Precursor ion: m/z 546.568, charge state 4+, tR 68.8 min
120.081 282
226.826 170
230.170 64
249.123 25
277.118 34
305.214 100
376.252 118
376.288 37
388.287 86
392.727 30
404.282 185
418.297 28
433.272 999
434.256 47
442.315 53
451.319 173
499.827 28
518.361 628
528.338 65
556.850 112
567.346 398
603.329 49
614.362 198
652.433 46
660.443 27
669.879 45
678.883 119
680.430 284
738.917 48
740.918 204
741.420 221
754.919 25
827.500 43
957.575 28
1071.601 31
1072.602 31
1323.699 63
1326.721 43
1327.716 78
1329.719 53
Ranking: {"[+304.2071]-VYIFEN[+0.9840]GGDK[+304.2071]K[+304.2071]": "99%"}
Mods: a TMTpro tag on the N-terminus, deamidation on N6, a TMTpro tag on K10 and a TMTpro tag on K11 | Theoretical neutral mass: 2182.2456 Da | Bond coverage: 10 of 10 | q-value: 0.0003 | Precursor neutral mass: 2182.243 Da | Residues whose order the peaks leave open: none
Peak labels:
immonium F	120.081
intact tag	305.214
a1	376.288
b1	404.282
y2++	442.315
y1	451.319
y3++	499.827
y4++	528.338
y5++	556.850
b2	567.346
y6++	614.362
a3	652.433
y7-H2O++	669.879
y7++	678.883
b3	680.430
b4	827.500

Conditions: Enzymatic digestion was performed using trypsin. The instrument used was Orbitrap Fusion Lumos.